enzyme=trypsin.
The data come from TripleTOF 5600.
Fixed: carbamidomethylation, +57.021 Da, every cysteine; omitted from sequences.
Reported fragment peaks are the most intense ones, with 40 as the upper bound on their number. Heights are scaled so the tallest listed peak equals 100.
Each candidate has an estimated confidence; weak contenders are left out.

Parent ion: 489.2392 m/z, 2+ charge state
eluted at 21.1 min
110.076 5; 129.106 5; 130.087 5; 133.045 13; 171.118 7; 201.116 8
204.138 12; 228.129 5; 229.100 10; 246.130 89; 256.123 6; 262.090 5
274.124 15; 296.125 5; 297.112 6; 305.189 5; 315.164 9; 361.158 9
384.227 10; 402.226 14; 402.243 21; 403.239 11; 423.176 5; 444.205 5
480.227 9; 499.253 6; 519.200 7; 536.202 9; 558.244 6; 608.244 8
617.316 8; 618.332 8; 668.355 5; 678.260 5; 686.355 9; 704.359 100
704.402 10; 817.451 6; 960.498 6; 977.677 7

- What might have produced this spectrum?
  CISTNPTGK (prob. 99%)

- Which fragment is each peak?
  - y2, 204.138
- y3, 305.189
- y4, 402.243
- y6, 617.316
- y7, 704.359
- y8, 817.451
- b2, 274.124
- b3, 361.158
- y1-NH3, 130.087
- y4-H2O, 384.227
- y5-NH3, 499.253
- y7-H2O, 686.355
- b5-H2O, 558.244
- a1, 133.045
- a2, 246.130
- parent-H2O++, 480.227

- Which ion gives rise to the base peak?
  m/z 704.359 represents y7, namely the last 7 residues (STNPTGK), charge 1+.

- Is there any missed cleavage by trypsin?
  No, none.

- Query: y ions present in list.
  y2, y3, y4, y6, y7 and y8.

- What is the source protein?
  Complement factor H-related 1 (Cfhr1, Q61406), residues 145 to 153.